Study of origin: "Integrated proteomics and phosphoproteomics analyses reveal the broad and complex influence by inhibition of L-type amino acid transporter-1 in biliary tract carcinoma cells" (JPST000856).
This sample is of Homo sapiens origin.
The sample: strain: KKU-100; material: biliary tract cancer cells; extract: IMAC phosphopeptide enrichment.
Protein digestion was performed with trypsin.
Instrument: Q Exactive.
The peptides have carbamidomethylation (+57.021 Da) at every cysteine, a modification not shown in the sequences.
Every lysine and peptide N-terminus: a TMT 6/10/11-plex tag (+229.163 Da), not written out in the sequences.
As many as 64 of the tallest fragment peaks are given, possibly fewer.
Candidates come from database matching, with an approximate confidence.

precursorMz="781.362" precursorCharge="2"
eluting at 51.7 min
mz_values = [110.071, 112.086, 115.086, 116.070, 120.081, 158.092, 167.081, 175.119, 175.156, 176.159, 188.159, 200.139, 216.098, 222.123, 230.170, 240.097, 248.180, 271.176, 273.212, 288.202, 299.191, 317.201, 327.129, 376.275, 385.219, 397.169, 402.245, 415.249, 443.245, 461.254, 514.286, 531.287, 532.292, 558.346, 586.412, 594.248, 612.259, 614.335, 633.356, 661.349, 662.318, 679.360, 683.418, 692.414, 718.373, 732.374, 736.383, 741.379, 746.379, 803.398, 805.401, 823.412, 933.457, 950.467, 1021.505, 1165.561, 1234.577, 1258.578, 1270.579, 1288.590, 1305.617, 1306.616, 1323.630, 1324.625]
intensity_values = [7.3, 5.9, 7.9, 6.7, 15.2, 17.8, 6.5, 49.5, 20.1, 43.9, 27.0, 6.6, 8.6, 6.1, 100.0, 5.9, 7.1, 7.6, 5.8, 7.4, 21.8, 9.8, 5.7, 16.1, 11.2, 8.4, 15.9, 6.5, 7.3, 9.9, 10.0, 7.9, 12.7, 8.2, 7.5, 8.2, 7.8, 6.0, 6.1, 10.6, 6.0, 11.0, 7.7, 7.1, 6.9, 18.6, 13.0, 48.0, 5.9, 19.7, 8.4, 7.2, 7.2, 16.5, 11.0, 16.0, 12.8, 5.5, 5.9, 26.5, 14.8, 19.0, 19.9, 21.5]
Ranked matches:
1) S(+79.97)GSAFGSQENLR	0.98
Mods: phosphorylation on S1; Monoisotopic mass: 1560.7136 Da; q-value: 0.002; Species: Homo sapiens; Measured neutral mass: 1560.709 Da; Order not shown by the fragments: G2-S3, S7-Q8
Peak labels: 175.12 y_1+; 288.20 y_2+; 402.25 y_3+; 531.29 y_4+; 746.38 y_6+; 803.40 y_7+; 950.47 y_8+; 1021.51 y_9+; 1165.56 y_11+; 397.17 b_1+; 612.26 b_4+; 158.09 y_1-NH3+; 271.18 y_2-NH3+; 385.22 y_3-NH3+; 443.25 b_3-H3PO4+; 514.29 b_4-H3PO4+; 594.25 b_4-H2O+; 661.35 b_5-H3PO4+; 718.37 b_6-H3PO4+; 805.40 b_7-H3PO4+; 933.46 b_8-H3PO4+; 732.37 parent-H3PO4++; 216.10 internal GSA; 112.09 imm. R-NH3; 120.08 imm. F; 230.17 whole tag